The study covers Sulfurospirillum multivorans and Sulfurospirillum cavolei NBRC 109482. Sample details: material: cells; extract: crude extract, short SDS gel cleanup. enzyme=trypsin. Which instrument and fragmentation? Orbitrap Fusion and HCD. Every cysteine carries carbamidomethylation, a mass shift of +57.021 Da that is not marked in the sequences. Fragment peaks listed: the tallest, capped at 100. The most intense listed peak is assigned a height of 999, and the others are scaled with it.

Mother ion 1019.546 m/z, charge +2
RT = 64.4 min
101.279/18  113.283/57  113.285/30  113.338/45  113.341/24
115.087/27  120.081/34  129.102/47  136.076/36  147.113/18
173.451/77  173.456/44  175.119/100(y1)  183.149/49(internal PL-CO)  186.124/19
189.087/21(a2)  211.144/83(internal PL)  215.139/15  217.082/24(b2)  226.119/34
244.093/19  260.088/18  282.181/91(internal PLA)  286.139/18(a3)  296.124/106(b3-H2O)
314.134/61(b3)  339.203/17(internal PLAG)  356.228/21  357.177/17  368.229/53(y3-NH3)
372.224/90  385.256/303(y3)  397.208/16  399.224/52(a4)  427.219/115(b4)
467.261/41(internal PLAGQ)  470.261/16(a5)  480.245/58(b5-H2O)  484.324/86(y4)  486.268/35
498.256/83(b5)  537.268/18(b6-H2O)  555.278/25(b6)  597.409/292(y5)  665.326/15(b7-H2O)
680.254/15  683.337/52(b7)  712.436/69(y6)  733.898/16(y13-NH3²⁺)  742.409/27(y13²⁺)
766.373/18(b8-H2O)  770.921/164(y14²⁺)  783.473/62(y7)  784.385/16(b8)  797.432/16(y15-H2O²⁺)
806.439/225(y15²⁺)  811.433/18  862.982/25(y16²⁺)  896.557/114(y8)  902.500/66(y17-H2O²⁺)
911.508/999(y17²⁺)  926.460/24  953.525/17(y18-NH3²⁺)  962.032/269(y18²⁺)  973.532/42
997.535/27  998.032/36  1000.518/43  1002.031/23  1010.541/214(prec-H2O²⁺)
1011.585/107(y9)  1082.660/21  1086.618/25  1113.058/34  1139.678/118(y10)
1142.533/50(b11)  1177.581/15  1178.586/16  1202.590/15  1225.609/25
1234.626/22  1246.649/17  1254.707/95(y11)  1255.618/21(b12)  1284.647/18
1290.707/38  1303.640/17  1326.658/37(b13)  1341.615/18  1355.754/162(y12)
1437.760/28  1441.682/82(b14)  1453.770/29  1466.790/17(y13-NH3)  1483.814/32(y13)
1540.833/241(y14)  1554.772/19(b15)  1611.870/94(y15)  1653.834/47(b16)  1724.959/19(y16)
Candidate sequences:
- DTPLAGQTDKDLADIVPLR (prob. 99%)
Modifications: none
Molecular formula: C88H148N24O31
Calculated mass: 2037.0742 Da
From protein: TonB-dependent receptor (SMUL_2852, A0AA86APL6)
Protein positions: 538-556
Neutral mass: 2037.077 Da
Stretches of unproven order: P17-L18